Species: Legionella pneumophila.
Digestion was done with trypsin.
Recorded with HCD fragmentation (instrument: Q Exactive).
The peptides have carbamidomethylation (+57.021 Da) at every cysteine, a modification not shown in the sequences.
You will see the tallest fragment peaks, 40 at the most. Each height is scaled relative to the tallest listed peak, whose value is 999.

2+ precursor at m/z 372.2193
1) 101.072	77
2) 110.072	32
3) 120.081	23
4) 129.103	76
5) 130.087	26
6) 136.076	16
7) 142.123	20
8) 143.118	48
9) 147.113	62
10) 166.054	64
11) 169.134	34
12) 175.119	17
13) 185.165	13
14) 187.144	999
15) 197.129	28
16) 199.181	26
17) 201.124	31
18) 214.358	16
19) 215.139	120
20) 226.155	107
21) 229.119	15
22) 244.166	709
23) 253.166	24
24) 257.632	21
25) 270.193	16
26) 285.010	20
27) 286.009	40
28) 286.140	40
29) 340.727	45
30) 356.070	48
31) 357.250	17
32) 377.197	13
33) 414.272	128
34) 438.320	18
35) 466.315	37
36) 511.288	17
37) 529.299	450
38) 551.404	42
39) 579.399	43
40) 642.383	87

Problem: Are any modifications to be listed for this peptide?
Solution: No, none.

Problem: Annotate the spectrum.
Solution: 187.144 = a2, 244.166 = y2, 529.299 = y5, 414.272 = y4, 215.139 = b2, 226.155 = y2-H2O, 642.383 = y6, 129.103 = y1-H2O, 147.113 = y1, 286.140 = internal-LDG, 201.124 = internal-LD-CO, 197.129 = b2-H2O, 130.087 = y1-NH3, 357.250 = y3, 511.288 = y5-H2O, 229.119 = internal-LD

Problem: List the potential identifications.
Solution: TLDGLPK [confident]

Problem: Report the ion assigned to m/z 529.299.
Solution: Ion: y5. m/z: 529.299. Corresponds to the last 5 residues (DGLPK), charge 1+.